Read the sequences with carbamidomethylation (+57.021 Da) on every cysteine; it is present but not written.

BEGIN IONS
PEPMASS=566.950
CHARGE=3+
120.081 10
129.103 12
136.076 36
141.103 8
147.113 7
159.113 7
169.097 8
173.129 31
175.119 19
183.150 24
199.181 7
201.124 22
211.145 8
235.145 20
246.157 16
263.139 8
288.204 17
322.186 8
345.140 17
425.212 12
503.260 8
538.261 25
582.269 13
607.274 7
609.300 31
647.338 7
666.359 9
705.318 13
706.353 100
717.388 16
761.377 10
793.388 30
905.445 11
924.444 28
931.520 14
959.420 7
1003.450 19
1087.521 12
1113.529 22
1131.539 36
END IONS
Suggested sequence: YVTQDLSVSPAYEAR, high
Intensity explained: 53%
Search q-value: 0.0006
Source protein: 1,4-alpha-glucan-branching enzyme (SMACR_04163, A0A8S8ZS78)
Protein positions: 163-177
Precursor neutral mass: 1697.828 Da
Order taken from the database: Y1-V2, T3-D5, L6-V8, Y12-E13
Peak identities: immonium Y 136.076, internal-PA-CO 141.103, internal-PA 169.097, internal-VT-CO 173.129, y1+ 175.119, internal-VT 201.124, a2+ 235.145, y2+ 246.157, b2+ 263.139, internal-TQD 345.140, y4+ 538.261, b5+ 607.274, y5+ 609.300, y6+ 706.353, y7+ 793.388

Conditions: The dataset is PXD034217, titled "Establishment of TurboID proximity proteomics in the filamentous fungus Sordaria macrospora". This one is from Sordaria macrospora. Sample conditions: material: mycelium; medium: Sordaria Westergaard's medium with 50 nM biotin and 40 mg/L arginine; time: 4 days growth; treatment: biotin boost 10 µM, 30 min; extract: biotin affinity purification (Strep-Tactin). The protein sample was treated with trypsin for digestion. The peptides were measured on Q Exactive HF. Where isotope peaks gave a fragment's charge, it was converted to its singly charged m/z.